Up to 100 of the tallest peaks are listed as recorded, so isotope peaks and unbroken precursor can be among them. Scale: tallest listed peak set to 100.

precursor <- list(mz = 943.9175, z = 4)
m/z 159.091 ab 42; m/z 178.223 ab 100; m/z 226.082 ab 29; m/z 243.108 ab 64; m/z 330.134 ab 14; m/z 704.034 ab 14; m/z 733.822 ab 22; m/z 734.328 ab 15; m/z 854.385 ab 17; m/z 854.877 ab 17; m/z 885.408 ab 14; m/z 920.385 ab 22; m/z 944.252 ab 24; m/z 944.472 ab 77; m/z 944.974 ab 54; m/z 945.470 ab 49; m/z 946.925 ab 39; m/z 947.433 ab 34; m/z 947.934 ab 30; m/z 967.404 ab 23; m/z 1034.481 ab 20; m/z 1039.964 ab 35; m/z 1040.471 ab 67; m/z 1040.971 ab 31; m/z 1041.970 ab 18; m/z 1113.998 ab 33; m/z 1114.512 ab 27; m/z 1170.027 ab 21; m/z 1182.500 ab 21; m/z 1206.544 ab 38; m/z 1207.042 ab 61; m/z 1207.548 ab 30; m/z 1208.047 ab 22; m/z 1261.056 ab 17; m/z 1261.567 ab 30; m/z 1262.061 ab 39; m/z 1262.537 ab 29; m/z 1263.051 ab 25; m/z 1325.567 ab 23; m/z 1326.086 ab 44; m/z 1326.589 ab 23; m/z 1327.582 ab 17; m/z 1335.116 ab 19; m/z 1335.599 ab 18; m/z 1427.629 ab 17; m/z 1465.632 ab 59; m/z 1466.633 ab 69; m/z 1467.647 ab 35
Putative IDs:
1. NQSQGYNQWQQGQFWGQK[GG]PWSQHYHQGYY, 90%
Mods: a diglycine remnant of ubiquitin on K18; Formula: C172H222N50O49; Monoisotopic mass: 3771.6417 Da; Error: -0.2 ppm; Matched intensity: 44%; Cleavages seen: 8 of 28; Protein's organism: Homo sapiens; Observed mass: 3771.641 Da
Identified fragments: 159.09 [immonium W] | 226.08 [b(2)-NH3] | 243.11 [b(2)] | 854.39 [y(12) 2+] | 920.39 [b(8)] | 946.93 [y(14) 2+] | 947.43 [y(14) 2+ 13C] | 947.93 [y(14) 2+ 13C2] | 967.40 [y(7)] | 1039.96 [y(15) 2+] | 1040.47 [y(15) 2+ 13C] | 1040.97 [y(15) 2+ 13C2] | 1182.50 [y(9)] | 1261.06 [y(19)-H2O 2+] | 1261.57 [y(19)-H2O 2+ 13C] | 1262.06 [y(19)-H2O 2+ 13C2] | 1465.63 [y(11)] | 1466.63 [y(11) 13C] | 1467.65 [y(11) 13C2]

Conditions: This one is from Homo sapiens. Recorded for this sample: strain: HEK293T; material: cells; genotype: mysterin wild type overexpression; extract: K-ε-GG ubiquitin remnant peptide enrichment. The digestion used trypsin. How were the spectra acquired? On Orbitrap Fusion Lumos, using HCD.